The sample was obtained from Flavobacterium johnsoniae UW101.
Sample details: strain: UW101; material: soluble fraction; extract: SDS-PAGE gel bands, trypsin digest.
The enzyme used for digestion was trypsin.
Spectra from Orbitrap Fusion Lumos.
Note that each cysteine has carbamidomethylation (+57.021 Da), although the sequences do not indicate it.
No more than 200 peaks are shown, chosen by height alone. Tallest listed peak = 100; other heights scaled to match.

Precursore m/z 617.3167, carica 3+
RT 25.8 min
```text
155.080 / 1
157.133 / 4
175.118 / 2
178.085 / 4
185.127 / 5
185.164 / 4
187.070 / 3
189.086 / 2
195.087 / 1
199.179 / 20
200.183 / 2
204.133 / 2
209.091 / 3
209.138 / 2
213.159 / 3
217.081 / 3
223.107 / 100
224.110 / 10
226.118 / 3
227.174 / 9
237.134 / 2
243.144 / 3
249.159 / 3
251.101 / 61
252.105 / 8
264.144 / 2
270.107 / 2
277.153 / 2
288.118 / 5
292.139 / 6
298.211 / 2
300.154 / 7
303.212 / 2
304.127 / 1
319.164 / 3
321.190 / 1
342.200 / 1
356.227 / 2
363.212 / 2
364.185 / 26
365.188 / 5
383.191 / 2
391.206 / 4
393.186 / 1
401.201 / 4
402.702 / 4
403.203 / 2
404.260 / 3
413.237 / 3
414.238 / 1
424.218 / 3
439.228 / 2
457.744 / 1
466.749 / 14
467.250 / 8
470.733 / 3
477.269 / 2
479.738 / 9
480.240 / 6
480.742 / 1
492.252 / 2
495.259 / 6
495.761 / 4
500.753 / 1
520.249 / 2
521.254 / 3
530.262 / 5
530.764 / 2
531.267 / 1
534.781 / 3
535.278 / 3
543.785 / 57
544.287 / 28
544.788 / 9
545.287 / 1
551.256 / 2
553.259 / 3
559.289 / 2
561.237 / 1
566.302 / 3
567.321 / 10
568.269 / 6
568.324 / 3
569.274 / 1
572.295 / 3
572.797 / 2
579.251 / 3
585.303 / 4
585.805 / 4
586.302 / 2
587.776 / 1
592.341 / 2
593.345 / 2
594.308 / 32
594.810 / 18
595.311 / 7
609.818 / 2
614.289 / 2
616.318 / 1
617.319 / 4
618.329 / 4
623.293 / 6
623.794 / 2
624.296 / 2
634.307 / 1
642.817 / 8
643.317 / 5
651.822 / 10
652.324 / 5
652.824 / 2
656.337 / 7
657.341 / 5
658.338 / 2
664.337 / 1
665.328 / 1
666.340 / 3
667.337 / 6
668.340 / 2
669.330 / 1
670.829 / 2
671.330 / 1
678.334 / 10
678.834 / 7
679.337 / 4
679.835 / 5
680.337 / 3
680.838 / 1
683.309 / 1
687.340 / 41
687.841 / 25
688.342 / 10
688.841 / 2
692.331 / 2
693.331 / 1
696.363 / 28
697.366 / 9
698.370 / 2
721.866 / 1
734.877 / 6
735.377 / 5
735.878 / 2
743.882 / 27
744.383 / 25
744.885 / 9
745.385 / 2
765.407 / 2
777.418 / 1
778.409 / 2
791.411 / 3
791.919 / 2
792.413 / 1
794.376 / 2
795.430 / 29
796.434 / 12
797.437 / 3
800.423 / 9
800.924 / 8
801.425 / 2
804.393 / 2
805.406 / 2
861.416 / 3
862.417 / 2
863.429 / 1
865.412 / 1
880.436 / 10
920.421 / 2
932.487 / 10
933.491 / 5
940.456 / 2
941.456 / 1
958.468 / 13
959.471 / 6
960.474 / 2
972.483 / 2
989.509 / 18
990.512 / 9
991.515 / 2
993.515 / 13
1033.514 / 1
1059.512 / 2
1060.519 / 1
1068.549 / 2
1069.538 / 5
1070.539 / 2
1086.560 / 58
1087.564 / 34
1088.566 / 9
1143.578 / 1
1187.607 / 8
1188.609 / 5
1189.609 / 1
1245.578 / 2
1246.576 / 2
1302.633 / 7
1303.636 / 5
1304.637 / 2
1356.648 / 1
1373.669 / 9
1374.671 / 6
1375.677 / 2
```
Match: unassigned